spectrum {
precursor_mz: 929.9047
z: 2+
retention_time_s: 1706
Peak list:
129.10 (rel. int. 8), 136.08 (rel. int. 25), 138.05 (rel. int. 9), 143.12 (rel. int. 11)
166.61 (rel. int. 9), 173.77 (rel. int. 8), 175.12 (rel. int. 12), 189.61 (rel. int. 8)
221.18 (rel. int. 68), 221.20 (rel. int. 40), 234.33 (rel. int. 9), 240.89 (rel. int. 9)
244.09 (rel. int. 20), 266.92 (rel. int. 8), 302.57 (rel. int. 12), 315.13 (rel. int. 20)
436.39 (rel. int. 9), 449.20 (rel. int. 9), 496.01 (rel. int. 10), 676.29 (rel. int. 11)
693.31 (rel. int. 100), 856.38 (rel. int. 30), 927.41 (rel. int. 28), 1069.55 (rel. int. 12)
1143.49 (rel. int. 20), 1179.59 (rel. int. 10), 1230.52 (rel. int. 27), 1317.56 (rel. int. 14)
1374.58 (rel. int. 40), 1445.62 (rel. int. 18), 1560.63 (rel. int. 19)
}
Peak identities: 136.08 = immonium Y, 143.12 = a_2, 175.12 = y_1, 244.09 = int QD, 315.13 = int AQD, 449.20 = y_4, 676.29 = y_6-NH3, 693.31 = y_6, 856.38 = y_7, 927.41 = y_8, 1143.49 = y_10, 1230.52 = y_11, 1317.56 = y_12, 1374.58 = y_13, 1445.62 = y_14, 1560.63 = y_15
Proposed sequence: VAQDAGSSSEAYPFGGC[+57.0215]R
ID confidence: 99%
Other possibilities: -
PTMs: carbamidomethylation on C17
Calculated monoisotopic mass: 1857.7952 Da
Error: -0.2 ppm
Matched intensity: 64%
Cleavages seen: 11 of 17
Measured neutral mass: 1857.795 Da

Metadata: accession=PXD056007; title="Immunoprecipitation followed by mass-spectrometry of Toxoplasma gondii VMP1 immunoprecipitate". Material from Toxoplasma gondii RH was analysed. The sample: strain: RH TIR1; material: tachyzoites grown in human foreskin fibroblasts; genotype: VMP1 auxin-inducible degron, HA-tagged; treatment: no auxin (IAA); time: 48 h post-infection; extract: anti-HA immunoprecipitate. Digestion enzyme: trypsin. Acquisition details: instrument Q Exactive HF, fragmentation HCD.